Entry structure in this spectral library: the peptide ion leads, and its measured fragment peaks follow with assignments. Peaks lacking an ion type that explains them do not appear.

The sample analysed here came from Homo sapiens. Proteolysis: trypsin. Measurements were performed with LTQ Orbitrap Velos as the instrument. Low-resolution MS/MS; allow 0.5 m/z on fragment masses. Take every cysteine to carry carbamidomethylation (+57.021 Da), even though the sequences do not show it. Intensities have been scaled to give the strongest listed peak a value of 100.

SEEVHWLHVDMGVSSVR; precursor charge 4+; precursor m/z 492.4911
224.65	5	y4^2+
361.32	11	y3
362.40	2	y3 isotope
448.34	47	y4
449.42	12	y4 isotope
536.59	16	b14^3+
578.60	12	y15-H2O^3+
711.16	100	b12^2+
760.74	33	b13^2+
Certainty: 99%

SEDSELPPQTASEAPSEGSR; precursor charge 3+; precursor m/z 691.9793
419.29	3	b4
530.27	4	b5-H2O
632.39	12	y6
643.22	14	b6-H2O
661.39	21	b6
707.62	100	y14^2+
722.05	4	b14^2+
764.13	8	y15^2+
832.45	3	y8
919.58	3	y9
Certainty: 99%

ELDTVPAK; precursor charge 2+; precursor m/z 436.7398
147.15	2	y1
215.23	2	a2
218.17	3	y2
225.16	6	b2-H2O
297.25	2	y3-H2O
306.75	3	y6-H2O^2+
315.32	100	y3
340.24	5	b3-H2O
396.38	4	y4-H2O
414.36	19	y4
441.26	26	b4-H2O
442.32	2	b4-H2O isotope
515.40	14	y5
540.28	24	b5-H2O
541.26	4	b5-H2O isotope
630.40	19	y6
631.46	1	y6 isotope
Certainty: 99%